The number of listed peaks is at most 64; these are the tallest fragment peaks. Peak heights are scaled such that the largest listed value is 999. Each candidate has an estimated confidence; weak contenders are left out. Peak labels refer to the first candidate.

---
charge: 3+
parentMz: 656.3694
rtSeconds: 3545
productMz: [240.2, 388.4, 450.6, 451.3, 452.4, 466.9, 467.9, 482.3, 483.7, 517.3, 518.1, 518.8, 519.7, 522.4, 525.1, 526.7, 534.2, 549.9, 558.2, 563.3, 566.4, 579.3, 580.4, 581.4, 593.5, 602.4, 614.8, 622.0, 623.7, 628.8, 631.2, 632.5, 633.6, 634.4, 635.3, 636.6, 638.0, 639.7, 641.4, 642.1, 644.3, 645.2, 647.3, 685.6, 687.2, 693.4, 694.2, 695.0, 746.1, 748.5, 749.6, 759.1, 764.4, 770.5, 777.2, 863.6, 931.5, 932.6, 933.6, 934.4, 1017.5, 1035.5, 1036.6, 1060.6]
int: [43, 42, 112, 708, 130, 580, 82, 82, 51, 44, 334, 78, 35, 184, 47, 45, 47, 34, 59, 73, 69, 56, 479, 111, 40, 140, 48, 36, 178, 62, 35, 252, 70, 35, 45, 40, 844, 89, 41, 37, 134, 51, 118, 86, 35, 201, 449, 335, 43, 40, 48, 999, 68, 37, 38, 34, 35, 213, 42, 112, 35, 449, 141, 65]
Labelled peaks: y1 +K[TMTpro] at 451.3, y2 +E at 580.4, y3 +L at 693.4, y4 +A at 764.4, y6 +PA at 932.6, y6^2 at 466.9, y7^2 +T at 517.3, b5 at 748.5, b7 +DA at 934.4, b8 +T at 1035.5, b8^2 at 518.1, b11^2 +PAA at 638.0, b12^2 +L at 694.2, b13^2 +E at 759.1, y2-NH3 at 563.3, b8-H2O at 1017.5, b12-H2O^2 at 685.6, y1 isotope at 452.4, y2 isotope at 581.4, y6 isotope at 933.6, b8 isotope at 1036.6
ID: [TMTpro]-AAATEDATPAALEK[TMTpro] - 99%
Elemental formula: C73[13C]14H145N17[15N]4O29
Calculated monoisotopic mass: 1966.0868 Da
Precursor error: -0.2 ppm
Bond coverage: 7 of 13
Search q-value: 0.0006
Protein's organism: Mus musculus

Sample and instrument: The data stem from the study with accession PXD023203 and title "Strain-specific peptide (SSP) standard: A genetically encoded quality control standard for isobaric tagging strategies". Origin (species): Mus musculus. The sample: material: liver; mixed channels: liver from 8 mouse strains (129S1/SvImJ, A/J, C57BL/6J, CAST/EiJ, NOD/ShiLtJ, NZO/HlLtJ, PWK/PhJ, WSB/EiJ). The sample was digested using trypsin. Instrument used: Orbitrap Eclipse. Fragmentation used: CID. The fragment scans are low resolution (about ±0.5 m/z).